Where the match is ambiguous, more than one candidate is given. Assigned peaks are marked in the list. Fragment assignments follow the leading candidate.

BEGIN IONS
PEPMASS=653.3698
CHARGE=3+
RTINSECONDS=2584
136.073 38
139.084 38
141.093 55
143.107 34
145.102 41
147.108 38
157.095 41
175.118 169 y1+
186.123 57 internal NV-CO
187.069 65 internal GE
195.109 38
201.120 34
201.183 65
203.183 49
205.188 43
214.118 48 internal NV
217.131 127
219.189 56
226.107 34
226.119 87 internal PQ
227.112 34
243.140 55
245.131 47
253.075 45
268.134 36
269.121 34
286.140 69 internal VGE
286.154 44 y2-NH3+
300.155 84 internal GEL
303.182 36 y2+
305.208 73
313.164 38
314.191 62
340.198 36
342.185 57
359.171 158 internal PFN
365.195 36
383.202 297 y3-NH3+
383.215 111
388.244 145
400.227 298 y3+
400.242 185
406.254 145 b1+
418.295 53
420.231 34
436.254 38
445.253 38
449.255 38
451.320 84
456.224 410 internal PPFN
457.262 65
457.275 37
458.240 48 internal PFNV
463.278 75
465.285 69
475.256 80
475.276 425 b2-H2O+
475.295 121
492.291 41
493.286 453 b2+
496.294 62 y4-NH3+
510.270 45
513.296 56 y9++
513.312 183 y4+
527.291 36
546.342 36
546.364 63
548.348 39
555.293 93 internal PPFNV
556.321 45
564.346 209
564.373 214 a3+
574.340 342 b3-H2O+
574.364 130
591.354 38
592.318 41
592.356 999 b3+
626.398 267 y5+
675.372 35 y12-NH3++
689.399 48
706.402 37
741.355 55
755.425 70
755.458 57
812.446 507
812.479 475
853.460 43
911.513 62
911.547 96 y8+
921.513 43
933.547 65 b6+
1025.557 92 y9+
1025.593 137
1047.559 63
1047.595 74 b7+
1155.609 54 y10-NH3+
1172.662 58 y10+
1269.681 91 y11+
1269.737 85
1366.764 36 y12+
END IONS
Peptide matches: {"(+304.21)-TSVPPFNVGELLPQR": "99%"}
Modified residues: an iTRAQ 8-plex tag on the N-terminus; Formula: C82[13C]7H144N23[15N]O25; Theoretical neutral mass: 1957.0940 Da; Share of listed intensity explained: 54%; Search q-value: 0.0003; From protein: Alpha-carbonic anhydrase domain-containing protein (CA14, A0ABI8ABU2); Residues: 190-204

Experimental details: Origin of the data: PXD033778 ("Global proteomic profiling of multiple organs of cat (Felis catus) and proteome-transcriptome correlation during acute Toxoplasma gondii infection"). Species of origin: Felis catus. Sample conditions: time: 7 days post-infection. Protease used: trypsin. Acquisition was done on TripleTOF 5600.